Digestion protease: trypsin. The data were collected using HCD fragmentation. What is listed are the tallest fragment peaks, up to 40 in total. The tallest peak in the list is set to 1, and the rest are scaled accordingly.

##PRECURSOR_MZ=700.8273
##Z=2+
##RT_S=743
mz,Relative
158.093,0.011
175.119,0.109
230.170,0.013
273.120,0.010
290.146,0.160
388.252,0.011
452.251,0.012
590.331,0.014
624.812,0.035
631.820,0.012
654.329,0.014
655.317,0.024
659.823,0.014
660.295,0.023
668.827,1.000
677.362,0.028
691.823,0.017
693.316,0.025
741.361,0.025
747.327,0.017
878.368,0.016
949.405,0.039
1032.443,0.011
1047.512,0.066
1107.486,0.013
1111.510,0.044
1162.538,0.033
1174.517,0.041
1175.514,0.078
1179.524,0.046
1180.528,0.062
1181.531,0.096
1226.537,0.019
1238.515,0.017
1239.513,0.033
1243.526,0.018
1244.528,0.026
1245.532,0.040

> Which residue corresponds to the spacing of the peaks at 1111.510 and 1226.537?
The separation is 115.027, consistent with aspartate (D) at residue mass 115.027.

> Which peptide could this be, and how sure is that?
(tmtpro)-M(ox)AMSPASDDR (prob. 99%)

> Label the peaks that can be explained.
668.827 (p-64^2) | 290.146 (y2) | 175.119 (y1) | 1047.512 (b8-64) | 1111.510 (b8) | 949.405 (y9) | 1162.538 (b9-64) | 677.362 (b4-64) | 741.361 (b4) | 660.295 (y6) | 1226.537 (b9) | 747.327 (y7) | 691.823 (p-18^2) | 878.368 (y8) | 654.329 (b3) | 590.331 (b3-64) | 452.251 (b1) | 158.093 (y1-17) | 273.120 (y2-17)